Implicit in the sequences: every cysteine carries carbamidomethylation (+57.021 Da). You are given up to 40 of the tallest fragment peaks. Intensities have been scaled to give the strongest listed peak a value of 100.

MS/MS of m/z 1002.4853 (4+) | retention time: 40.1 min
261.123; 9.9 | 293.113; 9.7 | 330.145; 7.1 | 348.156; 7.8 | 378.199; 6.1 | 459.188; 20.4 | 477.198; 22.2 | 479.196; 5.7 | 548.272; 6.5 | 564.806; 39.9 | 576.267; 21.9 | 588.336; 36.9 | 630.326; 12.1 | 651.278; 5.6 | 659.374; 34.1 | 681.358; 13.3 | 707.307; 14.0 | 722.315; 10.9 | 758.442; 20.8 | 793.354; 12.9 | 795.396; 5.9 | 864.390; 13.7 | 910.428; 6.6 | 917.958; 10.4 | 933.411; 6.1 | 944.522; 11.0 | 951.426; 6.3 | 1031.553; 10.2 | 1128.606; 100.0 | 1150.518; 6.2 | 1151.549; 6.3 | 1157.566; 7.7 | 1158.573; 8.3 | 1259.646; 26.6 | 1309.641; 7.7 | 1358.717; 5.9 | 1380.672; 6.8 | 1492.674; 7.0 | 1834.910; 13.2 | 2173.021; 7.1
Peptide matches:
1. YEWTAAAASAQLDNPELQNVPYSEVMPSWVAPLSSGK [99%]
PTMs: none | Molecular formula: C180H268N44O58S | Precursor mass error: +0.7 ppm | Backbone bonds with an ion: 19 of 36 | Species: Myxococcus xanthus | Neutral mass: 4005.912 Da | Order taken from the database: Y1-E2, T4-A5, A10-Q11, L12-N14, P15-V20, P21-E24, P32-L33, S34-K37
Labelled peaks: int. PY (261.12) | b(2) (293.11) | int. PYS-18 (330.15) | int. PYS (348.16) | y(4) (378.20) | int. PYSE (477.20) | b(3) (479.20) | y(11)^2 (564.81) | int. PYSEV (576.27) | y(6) (588.34) | y(12)^2 (630.33) | b(5) (651.28) | y(7) (659.37) | int. PELQNV (681.36) | int. PYSEVM (707.31) | b(6) (722.32) | y(8) (758.44) | b(7) (793.35) | b(8) (864.39) | y(17)^2 (917.96) | b(9)-18 (933.41) | y(9) (944.52) | b(9) (951.43) | y(10) (1031.55) | y(11) (1128.61) | b(11) (1150.52) | y(12) (1259.65) | y(13) (1358.72) | b(14) (1492.67) | y(17) (1834.91) | b(20) (2173.02)

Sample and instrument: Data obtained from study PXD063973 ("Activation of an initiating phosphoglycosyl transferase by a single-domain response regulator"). Organism: Myxococcus xanthus DK 1622. The sample: strain: DK1622 background; material: cells. The proteins underwent trypsin digestion. Run on Orbitrap Exploris 480, fragmented with HCD.